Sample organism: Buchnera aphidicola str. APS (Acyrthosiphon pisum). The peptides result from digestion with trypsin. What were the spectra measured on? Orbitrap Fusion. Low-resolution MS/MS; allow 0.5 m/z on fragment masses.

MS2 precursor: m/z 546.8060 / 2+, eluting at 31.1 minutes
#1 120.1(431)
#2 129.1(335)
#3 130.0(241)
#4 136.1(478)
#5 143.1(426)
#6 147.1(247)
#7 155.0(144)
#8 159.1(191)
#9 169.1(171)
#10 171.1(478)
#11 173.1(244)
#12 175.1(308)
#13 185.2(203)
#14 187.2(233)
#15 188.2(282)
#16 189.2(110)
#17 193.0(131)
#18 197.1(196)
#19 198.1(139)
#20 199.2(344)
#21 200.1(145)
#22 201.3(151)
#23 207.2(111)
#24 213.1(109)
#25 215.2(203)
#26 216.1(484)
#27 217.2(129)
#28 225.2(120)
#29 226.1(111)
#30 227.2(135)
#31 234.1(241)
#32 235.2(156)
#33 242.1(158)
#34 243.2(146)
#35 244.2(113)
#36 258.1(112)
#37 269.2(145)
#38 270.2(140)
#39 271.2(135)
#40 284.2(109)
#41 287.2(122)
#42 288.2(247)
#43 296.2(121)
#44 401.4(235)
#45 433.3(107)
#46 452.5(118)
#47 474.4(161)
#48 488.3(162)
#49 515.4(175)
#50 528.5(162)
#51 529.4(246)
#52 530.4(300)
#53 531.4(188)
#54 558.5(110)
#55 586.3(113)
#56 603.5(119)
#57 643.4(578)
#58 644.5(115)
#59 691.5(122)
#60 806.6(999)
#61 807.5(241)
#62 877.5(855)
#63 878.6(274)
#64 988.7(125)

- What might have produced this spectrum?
  NTAYIEIIR - 99%

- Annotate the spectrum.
  136.1 (imm(Y)); 175.1 (y1+); 188.2 (a2+); 216.1 (b2+); 269.2 (b3-H2O+); 287.2 (b3+); 288.2 (y2+); 401.4 (y3+); 433.3 (b4-NH3+); 530.4 (y4+); 643.4 (y5+); 644.5 (y5+ isotope); 806.6 (y6+); 807.5 (y6+ isotope); 877.5 (y7+); 878.6 (y7+ isotope)

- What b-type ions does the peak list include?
  b2 and b3.

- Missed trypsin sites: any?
  There are none.

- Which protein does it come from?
  Chaperone SurA (surA, P57240), residues 421 to 429.

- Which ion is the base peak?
  Assignment for m/z 806.6: y6+, i.e. the last 6 residues (YIEIIR), charge 1+.